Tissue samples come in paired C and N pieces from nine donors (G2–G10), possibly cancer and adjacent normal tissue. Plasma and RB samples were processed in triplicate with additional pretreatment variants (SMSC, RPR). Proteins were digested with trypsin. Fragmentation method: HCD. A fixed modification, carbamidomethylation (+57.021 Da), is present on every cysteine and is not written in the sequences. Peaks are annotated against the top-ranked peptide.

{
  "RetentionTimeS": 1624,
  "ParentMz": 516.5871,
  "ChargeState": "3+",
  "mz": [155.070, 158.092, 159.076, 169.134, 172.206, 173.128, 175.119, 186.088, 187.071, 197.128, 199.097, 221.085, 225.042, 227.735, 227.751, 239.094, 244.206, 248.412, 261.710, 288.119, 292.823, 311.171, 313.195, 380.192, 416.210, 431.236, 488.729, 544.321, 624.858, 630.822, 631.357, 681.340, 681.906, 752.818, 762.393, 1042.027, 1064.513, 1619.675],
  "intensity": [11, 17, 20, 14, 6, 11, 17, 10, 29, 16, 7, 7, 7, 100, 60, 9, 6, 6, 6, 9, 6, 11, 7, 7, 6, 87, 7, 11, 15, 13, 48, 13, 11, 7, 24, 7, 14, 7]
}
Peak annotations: 175.119 y1, 431.236 y4, 544.321 y5, 631.357 y6, 762.393 y7, 1064.513 y10, 630.822 y12^2+, 681.340 y13^2+, 187.071 b2, 288.119 b3, 158.092 y1-17, 159.076 a2, 169.134 internal-PV-28, 186.088 internal-GQ, 197.128 internal-PV, 311.171 internal-PVN
Assignment: GETPVNSTMSIGQAR (almost certain)
Formula: C62H106N20O24S | Calculated mass: 1546.7410 Da | Observed mass: 1546.739 Da | Order taken from the database: G1-E2, P4-V5, N6-T8, G12-A14